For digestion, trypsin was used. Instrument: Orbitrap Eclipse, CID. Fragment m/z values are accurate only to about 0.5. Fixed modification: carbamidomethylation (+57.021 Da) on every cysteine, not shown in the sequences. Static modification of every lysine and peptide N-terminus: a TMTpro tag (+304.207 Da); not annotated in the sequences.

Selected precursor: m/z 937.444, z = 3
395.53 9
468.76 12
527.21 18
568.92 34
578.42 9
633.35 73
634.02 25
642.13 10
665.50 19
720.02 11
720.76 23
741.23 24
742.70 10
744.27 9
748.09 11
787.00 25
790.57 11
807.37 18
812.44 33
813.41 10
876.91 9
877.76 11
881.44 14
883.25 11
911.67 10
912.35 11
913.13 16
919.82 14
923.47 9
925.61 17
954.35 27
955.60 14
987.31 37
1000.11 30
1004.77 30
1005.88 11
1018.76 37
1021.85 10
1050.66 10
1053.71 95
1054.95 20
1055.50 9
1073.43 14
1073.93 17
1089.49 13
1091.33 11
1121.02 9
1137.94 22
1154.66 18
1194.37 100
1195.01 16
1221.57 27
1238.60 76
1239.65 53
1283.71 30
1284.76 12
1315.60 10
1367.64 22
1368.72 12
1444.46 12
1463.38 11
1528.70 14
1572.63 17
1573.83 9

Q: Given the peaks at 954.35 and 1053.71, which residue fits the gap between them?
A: Gap of 99.36 observed, consistent with residue mass 99.07 for valine (V).

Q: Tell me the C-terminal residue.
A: Y, tyrosine.

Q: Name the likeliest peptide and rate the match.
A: SDVNSFVTECEPSELFQLQNY
ID confidence: confident, 99%
Next best: none found

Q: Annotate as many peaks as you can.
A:
- a3, 578.42
- y5, 665.50
- b11^2, 787.00
- b5, 807.37
- y6, 812.44
- y6 M+1, 813.41
- y7, 925.61
- b6, 954.35
- b15^2, 1000.11
- b7, 1053.71
- b16^2, 1073.93
- b17^2, 1137.94
- b8, 1154.66
- b18^2, 1194.37
- y10, 1238.60
- y10 M+1, 1239.65
- b9, 1283.71
- b9 M+1, 1284.76
- b20^2, 1315.60
- y11, 1367.64
- y11 M+1, 1368.72
- b11, 1572.63

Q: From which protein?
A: Phosphatidate cytidylyltransferase 1 (Cds1, P98191), residues 312 to 332.